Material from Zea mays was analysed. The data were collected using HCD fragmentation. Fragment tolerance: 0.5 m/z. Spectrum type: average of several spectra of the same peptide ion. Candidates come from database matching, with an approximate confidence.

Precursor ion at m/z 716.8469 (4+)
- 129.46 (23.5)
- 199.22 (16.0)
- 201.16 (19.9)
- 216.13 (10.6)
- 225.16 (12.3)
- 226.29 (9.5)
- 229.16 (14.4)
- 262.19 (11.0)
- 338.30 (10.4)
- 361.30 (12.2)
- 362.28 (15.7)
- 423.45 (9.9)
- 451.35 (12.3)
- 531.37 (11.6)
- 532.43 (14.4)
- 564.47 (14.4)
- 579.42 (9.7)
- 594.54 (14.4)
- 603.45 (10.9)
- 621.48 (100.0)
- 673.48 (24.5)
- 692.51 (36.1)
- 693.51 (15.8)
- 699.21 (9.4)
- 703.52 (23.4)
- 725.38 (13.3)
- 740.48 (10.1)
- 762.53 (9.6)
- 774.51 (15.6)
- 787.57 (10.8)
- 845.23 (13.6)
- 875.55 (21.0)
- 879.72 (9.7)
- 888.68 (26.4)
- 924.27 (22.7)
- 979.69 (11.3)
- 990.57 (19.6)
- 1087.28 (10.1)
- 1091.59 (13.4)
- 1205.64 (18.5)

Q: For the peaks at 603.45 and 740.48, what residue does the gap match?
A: Observed 137.03, residue mass 137.06, matched to histidine (H).

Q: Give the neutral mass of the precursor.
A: 2863.358 Da, where the mass equals 4 times (m/z − 1.00728).

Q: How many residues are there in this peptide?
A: Peptide length = 27 residues.

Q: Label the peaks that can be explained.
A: {"362.28": "y3 +TNK", "532.43": "y5 +AV", "603.45": "y6 +A", "740.48": "y7 +H", "787.57": "y15^2+", "845.23": "y16^2+ +D", "888.68": "y17^2+ +S", "924.27": "y18^2+ +A", "1087.28": "y21^2+ +PTQ", "725.38": "y21^3+", "451.35": "b4", "564.47": "b5 +I", "692.51": "b6 +Q", "199.22": "a2", "693.51": "b6 isotope"}

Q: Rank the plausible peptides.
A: ILSHIQPTQASDDSSKDEGDHAAVTNK
Match confidence: very high

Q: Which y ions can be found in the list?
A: y3, y5, y6, y7, y15, y16, y17, y18 and y21.

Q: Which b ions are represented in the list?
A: b4, b5 and b6.

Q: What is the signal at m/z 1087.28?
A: The ion observed at m/z 1087.28 is y21^2+. It represents the last 21 residues (PTQASDDSSKDEGDHAAVTNK), charge 2+.